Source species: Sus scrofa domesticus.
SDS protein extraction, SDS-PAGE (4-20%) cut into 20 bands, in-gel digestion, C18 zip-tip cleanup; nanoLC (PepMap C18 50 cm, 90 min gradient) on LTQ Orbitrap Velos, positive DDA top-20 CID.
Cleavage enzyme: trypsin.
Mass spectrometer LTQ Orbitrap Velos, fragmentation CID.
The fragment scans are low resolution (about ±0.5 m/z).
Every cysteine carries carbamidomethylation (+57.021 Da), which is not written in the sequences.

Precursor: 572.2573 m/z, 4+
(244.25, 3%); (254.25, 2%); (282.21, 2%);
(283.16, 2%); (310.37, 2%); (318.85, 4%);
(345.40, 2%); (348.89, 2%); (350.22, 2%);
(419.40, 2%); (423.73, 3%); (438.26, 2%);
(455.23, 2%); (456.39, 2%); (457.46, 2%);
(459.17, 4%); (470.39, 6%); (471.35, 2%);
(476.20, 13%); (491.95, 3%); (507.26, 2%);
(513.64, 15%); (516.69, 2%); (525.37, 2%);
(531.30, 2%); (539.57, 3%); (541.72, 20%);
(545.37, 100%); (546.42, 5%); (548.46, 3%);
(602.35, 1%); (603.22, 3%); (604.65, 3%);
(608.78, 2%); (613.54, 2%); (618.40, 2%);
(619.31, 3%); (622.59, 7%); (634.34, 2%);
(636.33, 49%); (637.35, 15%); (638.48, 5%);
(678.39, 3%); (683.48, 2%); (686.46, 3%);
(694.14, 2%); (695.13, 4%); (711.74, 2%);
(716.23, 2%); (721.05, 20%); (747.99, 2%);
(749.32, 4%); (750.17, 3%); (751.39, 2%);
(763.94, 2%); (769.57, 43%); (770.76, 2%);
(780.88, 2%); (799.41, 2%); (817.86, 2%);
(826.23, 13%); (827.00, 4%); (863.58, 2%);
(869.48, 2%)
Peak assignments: y5 at 476.20; y6 +C at 636.33; y7 +I at 749.32; b11^2 at 721.05; b12^2 +P at 769.57; b12^3 at 513.64; b13^2 +I at 826.23; y6+i at 637.35
Suggested sequence: SHLFFCTREM(+15.99)DPICGTNGK
Estimated probability: 0.75
Other possibilities: SHLFFCTRQ(+0.98)M(+15.99)DPICGTNGK - 0.05
Different peptides fit this precursor.